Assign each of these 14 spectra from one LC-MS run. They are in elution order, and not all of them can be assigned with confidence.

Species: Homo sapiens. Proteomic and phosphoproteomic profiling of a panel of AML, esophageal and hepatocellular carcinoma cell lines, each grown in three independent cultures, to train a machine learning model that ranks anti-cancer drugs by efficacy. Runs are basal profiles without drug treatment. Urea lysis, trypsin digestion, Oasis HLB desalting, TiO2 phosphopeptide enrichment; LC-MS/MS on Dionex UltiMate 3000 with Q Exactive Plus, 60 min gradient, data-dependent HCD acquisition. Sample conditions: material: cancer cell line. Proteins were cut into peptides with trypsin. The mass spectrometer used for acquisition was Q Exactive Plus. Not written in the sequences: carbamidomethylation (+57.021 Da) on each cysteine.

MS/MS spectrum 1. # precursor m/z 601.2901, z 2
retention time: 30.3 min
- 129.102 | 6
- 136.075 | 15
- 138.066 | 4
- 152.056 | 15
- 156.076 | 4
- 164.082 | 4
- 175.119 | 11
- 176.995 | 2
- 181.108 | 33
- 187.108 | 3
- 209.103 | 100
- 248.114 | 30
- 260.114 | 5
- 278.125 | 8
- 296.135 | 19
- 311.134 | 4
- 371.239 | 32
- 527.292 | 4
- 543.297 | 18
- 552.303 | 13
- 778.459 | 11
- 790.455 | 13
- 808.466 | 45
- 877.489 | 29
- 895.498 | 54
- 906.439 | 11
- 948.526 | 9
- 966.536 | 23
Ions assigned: y1 +R 175.12, y3 +PV 371.24, y8 906.44, b2 +HA 209.10, b3 +S 296.14, y5-98 527.29, y8-98 808.47, y9-98 895.50, y10-98 966.54, b3-18 278.13, a2 181.11, prec-98(2+) 552.30
Assignment: HASPLASS[Phospho]PVR (80%) / HASPLAS[Phospho]SPVR (20%)
The peaks do not settle the modification site.

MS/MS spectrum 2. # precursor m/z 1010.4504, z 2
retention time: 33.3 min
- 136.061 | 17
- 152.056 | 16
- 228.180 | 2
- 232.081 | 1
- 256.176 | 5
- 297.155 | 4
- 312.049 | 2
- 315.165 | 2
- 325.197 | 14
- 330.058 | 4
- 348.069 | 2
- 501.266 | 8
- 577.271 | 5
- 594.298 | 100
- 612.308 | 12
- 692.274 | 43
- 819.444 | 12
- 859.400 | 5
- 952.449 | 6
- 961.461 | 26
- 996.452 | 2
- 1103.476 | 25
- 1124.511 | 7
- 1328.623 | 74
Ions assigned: y5 501.27, y11 1103.48, y13 +PK 1328.62, b2 +RV 256.18, b6 692.27, y3-18 315.17, b3-98 325.20, b6-98 594.30, b8-98 819.44, b17-98(2+) 859.40, a2 228.18, prec-98(2+) 961.46, internal PAQ 297.16
Assignment: RVS[Phospho]GPDPKPGSNCSPAQSV (90%)
Formula: C79H131N26O32PS
Monoisotopic mass: 2018.8881 Da
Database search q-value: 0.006

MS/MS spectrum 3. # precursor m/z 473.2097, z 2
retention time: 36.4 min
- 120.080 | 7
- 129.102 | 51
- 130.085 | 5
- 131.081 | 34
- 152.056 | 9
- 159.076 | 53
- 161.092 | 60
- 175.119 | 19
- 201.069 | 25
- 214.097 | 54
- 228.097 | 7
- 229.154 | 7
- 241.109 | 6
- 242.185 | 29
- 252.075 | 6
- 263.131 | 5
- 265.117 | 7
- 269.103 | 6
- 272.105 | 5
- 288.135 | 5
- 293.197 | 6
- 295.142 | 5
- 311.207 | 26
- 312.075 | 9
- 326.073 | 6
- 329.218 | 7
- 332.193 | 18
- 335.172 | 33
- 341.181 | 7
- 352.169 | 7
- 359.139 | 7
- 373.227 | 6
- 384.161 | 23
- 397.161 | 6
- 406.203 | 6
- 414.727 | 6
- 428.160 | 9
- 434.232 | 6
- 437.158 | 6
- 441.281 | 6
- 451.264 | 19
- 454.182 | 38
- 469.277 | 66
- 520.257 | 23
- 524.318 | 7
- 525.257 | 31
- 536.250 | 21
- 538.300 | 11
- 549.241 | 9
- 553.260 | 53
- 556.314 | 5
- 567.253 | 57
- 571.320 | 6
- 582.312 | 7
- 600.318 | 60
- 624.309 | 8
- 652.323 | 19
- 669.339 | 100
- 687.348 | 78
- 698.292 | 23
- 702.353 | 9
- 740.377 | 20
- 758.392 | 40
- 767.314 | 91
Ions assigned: y2 +AA 161.09, b2 +KL 242.19, b3 +S 329.22, b5 +S[Phospho]A 567.25, b6 +M 698.29, b3-18 311.21, b5-98 469.28, b5-18 549.24, b6-98 600.32, b7-98 687.35, b7-18 767.31, b7-18(2+) 384.16, b8-98 758.39, internal SA-28 131.08, internal SA 159.08, internal SS[Phospho]A 326.07
Assignment: KLSS[Phospho]AMSAA (55%) / KLS[Phospho]SAMSAA (45%)
The peaks do not settle the modification site.

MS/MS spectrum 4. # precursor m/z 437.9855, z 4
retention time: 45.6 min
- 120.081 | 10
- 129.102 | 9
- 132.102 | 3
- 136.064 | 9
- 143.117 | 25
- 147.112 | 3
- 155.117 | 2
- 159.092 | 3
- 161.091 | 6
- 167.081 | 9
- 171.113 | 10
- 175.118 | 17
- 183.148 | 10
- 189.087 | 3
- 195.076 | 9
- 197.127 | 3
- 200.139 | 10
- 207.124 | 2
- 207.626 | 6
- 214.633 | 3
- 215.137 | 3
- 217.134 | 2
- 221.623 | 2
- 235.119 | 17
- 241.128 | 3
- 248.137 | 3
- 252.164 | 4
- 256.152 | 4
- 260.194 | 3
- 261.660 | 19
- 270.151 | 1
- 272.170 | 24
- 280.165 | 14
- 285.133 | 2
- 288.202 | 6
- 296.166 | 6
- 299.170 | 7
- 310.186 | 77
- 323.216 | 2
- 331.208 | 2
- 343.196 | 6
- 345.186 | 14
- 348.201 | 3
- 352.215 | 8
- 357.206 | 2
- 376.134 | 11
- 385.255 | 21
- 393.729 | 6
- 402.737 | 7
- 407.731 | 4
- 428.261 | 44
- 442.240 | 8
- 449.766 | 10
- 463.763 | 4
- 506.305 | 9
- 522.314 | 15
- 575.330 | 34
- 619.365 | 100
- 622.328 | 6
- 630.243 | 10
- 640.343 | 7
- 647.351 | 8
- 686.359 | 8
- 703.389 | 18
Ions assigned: y1 +R 175.12, y2 +P 272.17, y3 +I 385.26, y4 +H 522.31, y4(2+) 261.66, y5 +P 619.37, y5(2+) 310.19, y5(3+) 207.12, b2 +ST 189.09, b3 +R 345.19, b4 +P 442.24, b4(2+) 221.62, b5(2+) +P 270.15, b6 +T 640.34, y8-98(2+) 449.77, y9-98(2+) 506.31, b6-18 622.33, a2 161.09, internal TL-18 197.13, internal TL 215.14, internal PH 235.12, internal IPH 348.20
Assignment: STRPPTLS[Phospho]PIPHIPR (99%)
Formula: C75H126N23O23P
Monoisotopic mass: 1747.9135 Da
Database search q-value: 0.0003

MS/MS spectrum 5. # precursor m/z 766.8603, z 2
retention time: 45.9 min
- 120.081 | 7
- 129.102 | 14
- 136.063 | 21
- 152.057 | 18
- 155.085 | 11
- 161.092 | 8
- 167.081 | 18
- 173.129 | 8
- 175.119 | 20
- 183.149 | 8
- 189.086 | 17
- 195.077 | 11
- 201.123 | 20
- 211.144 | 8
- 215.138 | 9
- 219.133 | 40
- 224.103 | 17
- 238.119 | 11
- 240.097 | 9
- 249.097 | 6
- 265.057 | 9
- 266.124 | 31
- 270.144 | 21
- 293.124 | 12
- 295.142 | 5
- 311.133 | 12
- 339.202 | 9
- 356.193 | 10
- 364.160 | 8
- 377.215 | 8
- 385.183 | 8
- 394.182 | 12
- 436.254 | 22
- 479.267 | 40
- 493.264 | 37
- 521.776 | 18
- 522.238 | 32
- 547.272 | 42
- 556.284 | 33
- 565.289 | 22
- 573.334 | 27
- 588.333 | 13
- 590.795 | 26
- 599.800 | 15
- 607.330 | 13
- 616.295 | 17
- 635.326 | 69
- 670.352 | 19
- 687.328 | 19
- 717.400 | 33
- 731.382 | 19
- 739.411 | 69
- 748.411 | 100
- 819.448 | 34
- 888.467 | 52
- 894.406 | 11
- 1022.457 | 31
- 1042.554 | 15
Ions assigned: y2 +TV 219.13, y6 547.27, b2 +HQ 266.12, b3 +Q 394.18, b4 +Q 522.24, b5 +L 635.33, b6 +L 748.41, b7 +A 819.45, y2-18 201.12, y7-98 616.30, y8-98 687.33, b2-17 249.10, b6-17 731.38, b8-98 888.47, b9-98(2+) 493.26, b10-98(2+) 521.78, b11-98(2+) 565.29, a5 607.33, internal ST-28 161.09, internal ST 189.09, internal S[Phospho]P 265.06, internal QQQ 385.18
Assignment: HQQQLLAS[Phospho]PGSSTV (99%)
Formula: C61H102N19O25P
Monoisotopic mass: 1531.7032 Da
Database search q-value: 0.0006

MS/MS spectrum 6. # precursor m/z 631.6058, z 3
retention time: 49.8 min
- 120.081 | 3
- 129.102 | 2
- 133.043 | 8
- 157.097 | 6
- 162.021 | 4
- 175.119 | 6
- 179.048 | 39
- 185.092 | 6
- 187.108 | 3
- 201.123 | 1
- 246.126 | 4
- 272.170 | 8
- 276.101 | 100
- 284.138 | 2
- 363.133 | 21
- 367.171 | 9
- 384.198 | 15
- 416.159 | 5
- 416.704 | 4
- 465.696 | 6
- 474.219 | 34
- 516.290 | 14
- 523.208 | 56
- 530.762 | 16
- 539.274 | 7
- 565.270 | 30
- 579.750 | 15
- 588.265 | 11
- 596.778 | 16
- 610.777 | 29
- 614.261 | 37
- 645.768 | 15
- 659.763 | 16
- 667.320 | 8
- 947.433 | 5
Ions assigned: y1 +C 179.05, y2 +P 276.10, y3 +S 363.13, b7(2+) 416.16, b8(2+) +V 465.70, b9(2+) +D 523.21, b10(2+) +L 579.75, b11(2+) +C 659.76, b4-98 384.20, b7-98(2+) 367.17, b8-98(2+) 416.70, b9-98 947.43, b9-98(2+) 474.22, b10-98(2+) 530.76, b11-98(2+) 610.78, b12-98(2+) 667.32, internal SP-28 157.10, internal SP 185.09, internal VS 187.11, imm. C(cam) 133.04
Assignment: RSAS[Phospho]PHDVDLCLVSPC (85%) / RS[Phospho]ASPHDVDLCLVSPC (15%)
The peaks do not settle the modification site.
Formula: C74H122N23O29PS2
Monoisotopic mass: 1891.7958 Da

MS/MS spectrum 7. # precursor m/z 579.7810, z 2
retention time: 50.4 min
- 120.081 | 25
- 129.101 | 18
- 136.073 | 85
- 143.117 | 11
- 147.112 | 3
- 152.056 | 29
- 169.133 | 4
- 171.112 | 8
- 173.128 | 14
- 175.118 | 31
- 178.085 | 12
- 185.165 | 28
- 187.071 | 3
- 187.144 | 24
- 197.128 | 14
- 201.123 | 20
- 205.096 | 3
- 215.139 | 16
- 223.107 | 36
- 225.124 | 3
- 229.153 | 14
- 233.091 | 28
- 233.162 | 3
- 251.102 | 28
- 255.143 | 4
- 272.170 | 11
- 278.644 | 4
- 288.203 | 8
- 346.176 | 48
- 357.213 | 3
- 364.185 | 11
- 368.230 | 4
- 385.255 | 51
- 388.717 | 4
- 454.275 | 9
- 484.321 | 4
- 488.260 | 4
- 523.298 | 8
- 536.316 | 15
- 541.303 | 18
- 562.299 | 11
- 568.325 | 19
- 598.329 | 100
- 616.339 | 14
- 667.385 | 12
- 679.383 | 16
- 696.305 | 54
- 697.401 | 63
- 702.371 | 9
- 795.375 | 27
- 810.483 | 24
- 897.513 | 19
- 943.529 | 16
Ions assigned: y1 +R 175.12, y2 +L 288.20, y3 +P 385.26, y6 +GSS[Phospho] 696.31, y7 +V 795.38, b2 +YS 251.10, b3 +L 364.19, y3-17 368.23, y4-98 454.28, y5-98 541.30, y6-98 598.33, y7-98 697.40, y8-98 810.48, y9-98 897.51, b2-18 233.09, b3-18 346.18, a2 223.11, internal SL-28 173.13, internal SL 201.12, internal SLVG 357.21, imm. Y 136.07
Assignment: YSLVGSS[Phospho]PLR (95%)
Formula: C48H80N13O18P
Monoisotopic mass: 1157.5482 Da

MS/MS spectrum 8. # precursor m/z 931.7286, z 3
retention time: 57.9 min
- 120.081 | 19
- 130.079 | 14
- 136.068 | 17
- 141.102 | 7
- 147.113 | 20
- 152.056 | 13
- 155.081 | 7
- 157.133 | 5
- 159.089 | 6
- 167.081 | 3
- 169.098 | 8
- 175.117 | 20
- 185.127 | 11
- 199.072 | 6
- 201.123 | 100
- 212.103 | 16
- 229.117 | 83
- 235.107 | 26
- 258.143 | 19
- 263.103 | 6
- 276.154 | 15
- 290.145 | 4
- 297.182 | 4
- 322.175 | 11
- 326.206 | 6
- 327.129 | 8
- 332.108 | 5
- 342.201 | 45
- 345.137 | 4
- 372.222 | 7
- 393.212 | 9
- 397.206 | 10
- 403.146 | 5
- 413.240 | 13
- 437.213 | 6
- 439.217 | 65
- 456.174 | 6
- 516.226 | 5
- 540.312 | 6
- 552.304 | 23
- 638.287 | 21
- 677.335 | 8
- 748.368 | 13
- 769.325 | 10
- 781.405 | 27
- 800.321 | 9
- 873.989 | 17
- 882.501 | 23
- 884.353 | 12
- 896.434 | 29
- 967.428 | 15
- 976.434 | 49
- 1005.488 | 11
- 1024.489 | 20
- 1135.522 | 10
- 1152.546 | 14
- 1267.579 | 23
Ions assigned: y1 +K 147.11, y2 +E 276.15, y3 +Y 439.22, y4 +I 552.30, y6 +TQ 781.41, y7 +D 896.43, y8 +Q 1024.49, y9 +Q 1152.55, y10 +D 1267.58, b2 +DI 229.12, b3 +L 342.20, b4 +A 413.24, y2-18 258.14, y9-17 1135.52, y16-98(2+) 976.43, a2 201.12, internal LA-28 157.13, internal LA 185.13, internal PN 212.10, internal DPN 327.13, internal TDD 332.11, internal QDT 345.14, internal ATDD 403.15, imm. F 120.08
Assignment: DILATDDPNFS[Phospho]QEDQQDTQIYEK (95%)
Formula: C115H174N29O50P
Monoisotopic mass: 2792.1702 Da

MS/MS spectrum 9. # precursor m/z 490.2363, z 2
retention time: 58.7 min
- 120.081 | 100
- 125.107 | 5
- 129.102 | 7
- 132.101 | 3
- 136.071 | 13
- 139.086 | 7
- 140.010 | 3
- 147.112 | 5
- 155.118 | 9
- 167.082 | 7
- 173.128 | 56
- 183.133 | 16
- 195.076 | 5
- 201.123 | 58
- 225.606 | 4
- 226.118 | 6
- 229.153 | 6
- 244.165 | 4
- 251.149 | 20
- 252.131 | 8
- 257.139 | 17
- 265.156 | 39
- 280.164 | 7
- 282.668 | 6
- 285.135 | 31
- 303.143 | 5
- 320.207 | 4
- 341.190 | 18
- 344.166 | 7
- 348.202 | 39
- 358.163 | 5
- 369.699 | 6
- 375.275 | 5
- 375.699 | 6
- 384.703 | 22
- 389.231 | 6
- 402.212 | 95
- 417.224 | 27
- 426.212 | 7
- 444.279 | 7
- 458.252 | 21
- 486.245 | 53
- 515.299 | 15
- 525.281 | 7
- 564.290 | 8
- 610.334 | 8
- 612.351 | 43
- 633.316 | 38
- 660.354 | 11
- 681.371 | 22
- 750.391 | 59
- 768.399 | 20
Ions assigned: y2 +FV 265.16, y3 +H 402.21, y4 +L 515.30, y5 +P 612.35, b2 +LS 201.12, b6(2+) 358.16, y6-98 681.37, y6-98(2+) 341.19, y7-98 768.40, y7-98(2+) 384.70, a2 173.13, internal LH 251.15, internal HF-28 257.14, internal HF 285.14, internal PLH 348.20, imm. F 120.08
Assignment: LSS[Phospho]PLHFV (99%)
Formula: C43H67N10O14P
Monoisotopic mass: 978.4576 Da
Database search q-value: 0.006

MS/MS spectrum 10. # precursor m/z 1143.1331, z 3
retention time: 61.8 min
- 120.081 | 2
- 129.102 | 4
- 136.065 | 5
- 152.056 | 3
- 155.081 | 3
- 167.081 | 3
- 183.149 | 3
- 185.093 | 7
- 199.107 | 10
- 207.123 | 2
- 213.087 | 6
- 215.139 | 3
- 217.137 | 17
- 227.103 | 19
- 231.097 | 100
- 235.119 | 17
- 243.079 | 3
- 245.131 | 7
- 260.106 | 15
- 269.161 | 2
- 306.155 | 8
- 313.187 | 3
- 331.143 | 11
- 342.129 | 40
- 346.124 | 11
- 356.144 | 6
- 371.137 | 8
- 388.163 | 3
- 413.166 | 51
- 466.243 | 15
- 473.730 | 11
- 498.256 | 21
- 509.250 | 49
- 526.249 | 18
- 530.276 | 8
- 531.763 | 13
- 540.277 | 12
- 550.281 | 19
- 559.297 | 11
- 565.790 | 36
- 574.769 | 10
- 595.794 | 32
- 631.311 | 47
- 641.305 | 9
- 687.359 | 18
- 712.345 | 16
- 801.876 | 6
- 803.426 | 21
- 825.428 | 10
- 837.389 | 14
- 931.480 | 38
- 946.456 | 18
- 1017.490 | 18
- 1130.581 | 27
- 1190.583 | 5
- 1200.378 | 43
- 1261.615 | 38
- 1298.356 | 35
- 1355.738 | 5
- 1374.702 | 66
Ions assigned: y2 +PD 231.10, y3 +D 346.12, b2 +ML 245.13, b5 +PHA 550.28, b8 +PGV 803.43, b9 +Q 931.48, b9(2+) 466.24, b10(2+) +M 531.76, b11 +Q 1190.58, b11(2+) 595.79, b12 +A 1261.62, b12(2+) 631.31, b13 +I 1374.70, y2-18 213.09, a2 217.14, internal PG 155.08, internal PE-28 199.11, internal PH-28 207.12, internal PE 227.10, internal PH 235.12, internal QM 260.11, internal PHA 306.16, internal QAI 313.19, internal MQA 331.14, internal PED 342.13, internal PEE 356.14, internal QMQ 388.16, internal PEDA 413.17, internal PEDAI 526.25, internal PHAPGV 559.30, internal PGVQMQ 641.31
Assignment: MLPHAPGVQMQAIPEDAIPEES[Phospho]GDEDEDDPD (90%)
Formula: C139H212N35O60PS2
Monoisotopic mass: 3426.3793 Da
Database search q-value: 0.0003

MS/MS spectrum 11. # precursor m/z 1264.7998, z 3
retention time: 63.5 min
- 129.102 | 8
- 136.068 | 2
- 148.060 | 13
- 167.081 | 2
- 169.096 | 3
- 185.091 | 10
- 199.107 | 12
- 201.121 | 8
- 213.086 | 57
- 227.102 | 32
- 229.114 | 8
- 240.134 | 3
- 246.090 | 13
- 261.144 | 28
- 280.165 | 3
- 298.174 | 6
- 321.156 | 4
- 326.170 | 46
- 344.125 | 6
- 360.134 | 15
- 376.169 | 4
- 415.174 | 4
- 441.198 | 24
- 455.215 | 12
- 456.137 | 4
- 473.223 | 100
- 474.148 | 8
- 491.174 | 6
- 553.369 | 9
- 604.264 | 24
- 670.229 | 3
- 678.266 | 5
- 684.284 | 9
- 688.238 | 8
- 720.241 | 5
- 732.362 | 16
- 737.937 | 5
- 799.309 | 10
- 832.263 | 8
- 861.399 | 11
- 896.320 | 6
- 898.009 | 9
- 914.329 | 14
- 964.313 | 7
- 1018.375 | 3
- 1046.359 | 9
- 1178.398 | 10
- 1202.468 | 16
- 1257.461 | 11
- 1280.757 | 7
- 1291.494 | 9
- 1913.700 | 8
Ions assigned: y1 +E 148.06, y2 +L 261.14, y3 +D 376.17, y4 +P 473.22, y5 +M 604.26, y6 +K 732.36, y7 +E 861.40, b2 +MN 246.09, b3 +N 360.13, b4 +M 491.17, b7 +GGD 720.24, b9 +ED 964.31, b11 +VD 1178.40, b12 +L 1291.49, y4-18 455.22, y22-98(2+) 1202.47, b4-17 474.15, b8-17 832.26, b10-17 1046.36, internal PD-28 185.09, internal PE-28 199.11, internal PD 213.09, internal PE 227.10, internal DLP 326.17, internal MPD 344.13, internal PEVD 441.20
Assignment: MNNMGGDEDVDLPEVDGADDDSQDS[Phospho]DDEKMPDLE (60%) / MNNMGGDEDVDLPEVDGADDDS[Phospho]QDSDDEKMPDLE (25%)
The peaks do not settle the modification site.

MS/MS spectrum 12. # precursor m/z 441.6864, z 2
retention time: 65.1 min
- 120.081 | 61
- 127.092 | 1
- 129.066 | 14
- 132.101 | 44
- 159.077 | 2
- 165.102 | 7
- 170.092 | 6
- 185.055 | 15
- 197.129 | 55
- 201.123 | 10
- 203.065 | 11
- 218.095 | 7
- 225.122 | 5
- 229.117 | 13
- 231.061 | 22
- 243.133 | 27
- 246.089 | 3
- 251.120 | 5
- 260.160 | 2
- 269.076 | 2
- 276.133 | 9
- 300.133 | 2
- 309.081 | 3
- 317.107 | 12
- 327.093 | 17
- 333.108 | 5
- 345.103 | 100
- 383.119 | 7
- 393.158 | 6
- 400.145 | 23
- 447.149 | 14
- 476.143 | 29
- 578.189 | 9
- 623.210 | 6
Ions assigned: y1 +I 132.10, y2 +Q 260.16, b2 +DD 231.06, b3 +N 345.10, b4 +M 476.14, b5 +F 623.21, y2-17 243.13, b3-18 327.09, a2 203.07, a3 317.11, internal NM-28 218.10, internal NM 246.09, internal FQ 276.13, internal NMF 393.16, imm. F 120.08
Assignment: DDNMFQI (95%)
Formula: C37H55N9O14S
Monoisotopic mass: 881.3589 Da
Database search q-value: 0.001

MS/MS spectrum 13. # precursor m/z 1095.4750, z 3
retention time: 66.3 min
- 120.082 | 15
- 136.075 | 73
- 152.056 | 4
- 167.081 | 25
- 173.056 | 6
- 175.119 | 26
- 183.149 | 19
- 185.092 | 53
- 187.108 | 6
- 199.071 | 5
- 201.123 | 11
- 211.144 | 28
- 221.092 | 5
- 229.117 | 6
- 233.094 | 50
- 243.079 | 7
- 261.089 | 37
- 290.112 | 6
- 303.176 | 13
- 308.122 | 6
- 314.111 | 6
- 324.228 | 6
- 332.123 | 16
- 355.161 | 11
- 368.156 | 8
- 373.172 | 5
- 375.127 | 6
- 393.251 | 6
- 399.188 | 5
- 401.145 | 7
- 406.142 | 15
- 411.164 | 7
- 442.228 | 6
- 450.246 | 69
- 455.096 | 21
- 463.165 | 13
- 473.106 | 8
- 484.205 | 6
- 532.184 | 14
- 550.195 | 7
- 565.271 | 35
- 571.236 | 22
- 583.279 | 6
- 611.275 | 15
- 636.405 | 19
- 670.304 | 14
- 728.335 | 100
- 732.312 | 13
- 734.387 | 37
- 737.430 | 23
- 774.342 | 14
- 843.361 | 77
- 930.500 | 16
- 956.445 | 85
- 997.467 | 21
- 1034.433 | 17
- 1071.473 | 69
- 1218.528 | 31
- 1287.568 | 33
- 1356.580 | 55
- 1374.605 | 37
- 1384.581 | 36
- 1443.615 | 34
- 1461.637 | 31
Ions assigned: y1 +R 175.12, y2 +Q 303.18, y3 +F 450.25, y4 +D 565.27, y5 +Y 728.34, y6 +D 843.36, y7 +L 956.45, y8 +D 1071.47, b2 +EM 261.09, y10-98 1287.57, y11-98 1374.61, y12-98 1461.64, b2-18 243.08, b3-18 406.14, b4-18 463.17, b5-18 550.20, b13-18 1384.58, a2 233.09, internal PS-18 167.08, internal PL-28 183.15, internal PS 185.09, internal SV 187.11, internal VT 201.12, internal PL 211.14, internal YG 221.09, internal DL 229.12, internal YGS-18 290.11, internal YGS 308.12, internal PLL 324.23, internal TEH 368.16, imm. F 120.08, imm. Y 136.08
Assignment: EMYGSVTEHPSPSPLLSSS[Phospho]FDLDYDFQR (85%) / EMYGSVTEHPSPSPLLSS[Phospho]SFDLDYDFQR (10%)
The peaks do not settle the modification site.
Formula: C142H207N34O52PS
Monoisotopic mass: 3283.4057 Da

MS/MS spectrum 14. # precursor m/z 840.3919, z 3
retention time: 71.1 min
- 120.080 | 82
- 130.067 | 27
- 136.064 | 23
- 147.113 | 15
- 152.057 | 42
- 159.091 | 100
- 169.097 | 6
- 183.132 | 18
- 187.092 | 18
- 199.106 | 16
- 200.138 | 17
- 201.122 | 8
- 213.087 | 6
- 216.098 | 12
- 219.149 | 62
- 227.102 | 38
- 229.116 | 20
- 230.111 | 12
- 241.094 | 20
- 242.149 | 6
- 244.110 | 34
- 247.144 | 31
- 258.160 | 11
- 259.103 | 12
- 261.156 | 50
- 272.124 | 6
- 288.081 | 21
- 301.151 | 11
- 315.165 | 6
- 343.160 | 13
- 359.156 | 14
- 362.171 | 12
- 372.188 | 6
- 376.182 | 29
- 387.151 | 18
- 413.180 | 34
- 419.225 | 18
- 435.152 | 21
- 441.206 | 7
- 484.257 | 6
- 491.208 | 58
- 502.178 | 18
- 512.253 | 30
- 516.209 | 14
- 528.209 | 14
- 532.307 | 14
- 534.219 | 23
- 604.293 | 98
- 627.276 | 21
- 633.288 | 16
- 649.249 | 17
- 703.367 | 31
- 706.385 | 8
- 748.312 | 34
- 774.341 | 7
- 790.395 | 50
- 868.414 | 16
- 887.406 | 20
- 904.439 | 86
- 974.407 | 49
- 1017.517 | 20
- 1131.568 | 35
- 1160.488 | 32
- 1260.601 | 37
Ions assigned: y1 +K 147.11, y2 +N 261.16, y3 +D 376.18, y4 +D 491.21, y5 +L 604.29, y6 +V 703.37, y7 +S 790.40, y8 +N 904.44, y9 +L 1017.52, y10 +N 1131.57, y11 +E 1260.60, b2 +VF 247.14, b3 +D 362.17, b5 +GD 534.22, b6 +V 633.29, b7 +D 748.31, b9 +PE 974.41, b10 +W 1160.49, y3-17 359.16, y8-17 887.41, b5-18 516.21, a2 219.15, internal PE-28 199.11, internal VE-28 201.12, internal DP 213.09, internal PE 227.10, internal VE 229.12, internal GDV 272.12, internal DGD 288.08, internal NSV 301.15, internal LNS 315.17, internal VEN 343.16, internal DGDV 387.15, internal PEW 413.18, internal FDGD 435.15, internal PEWV 512.25, internal DPEW 528.21, imm. F 120.08, imm. W 159.09
Assignment: VFDGDVDPEWVENLNSVLDDNK (99%)
Formula: C110H163N27O41
Monoisotopic mass: 2518.1500 Da
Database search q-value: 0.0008